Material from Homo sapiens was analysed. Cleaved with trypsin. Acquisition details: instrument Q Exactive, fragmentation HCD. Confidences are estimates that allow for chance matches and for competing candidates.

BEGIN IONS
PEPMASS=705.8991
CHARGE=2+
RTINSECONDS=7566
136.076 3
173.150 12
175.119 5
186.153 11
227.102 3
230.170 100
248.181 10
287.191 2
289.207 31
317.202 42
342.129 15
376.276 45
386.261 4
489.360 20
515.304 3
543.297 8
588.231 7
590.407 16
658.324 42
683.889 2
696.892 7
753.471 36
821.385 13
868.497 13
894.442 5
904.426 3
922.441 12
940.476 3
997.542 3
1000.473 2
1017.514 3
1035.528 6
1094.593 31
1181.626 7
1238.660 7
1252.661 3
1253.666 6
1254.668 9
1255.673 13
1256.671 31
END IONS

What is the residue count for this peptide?
A total of 8 residues.

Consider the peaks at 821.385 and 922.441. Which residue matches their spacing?
The residue matching the gap of 101.056 is threonine (T), residue mass 101.048.

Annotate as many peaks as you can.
[(376.276, "y1+ +K[TMT6plex]"), (489.360, "y2+ +L"), (590.407, "y3+ +T"), (753.471, "y4+ +Y"), (868.497, "y5+ +D"), (997.542, "y6+ +E"), (1094.593, "y7+ +P"), (317.202, "b1+ +[TMT6plex]-S"), (543.297, "b3+ +PE"), (658.324, "b4+ +D"), (821.385, "b5+ +Y"), (922.441, "b6+ +T"), (1035.528, "b7+ +L"), (904.426, "b6-H2O+"), (1017.514, "b7-H2O+"), (289.207, "a1+"), (386.261, "a2+"), (515.304, "a3+"), (894.442, "a6+"), (696.892, "precursor-H2O++"), (227.102, "internal PE"), (342.129, "internal PED"), (136.076, "imm. Y"), (230.170, "cleaved tag")]

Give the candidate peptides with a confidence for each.
[TMT6plex]-SPEDYTLK[TMT6plex], 0.99

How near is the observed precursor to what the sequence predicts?
Theoretical m/z = 705.8977, thus error = +2.0 ppm.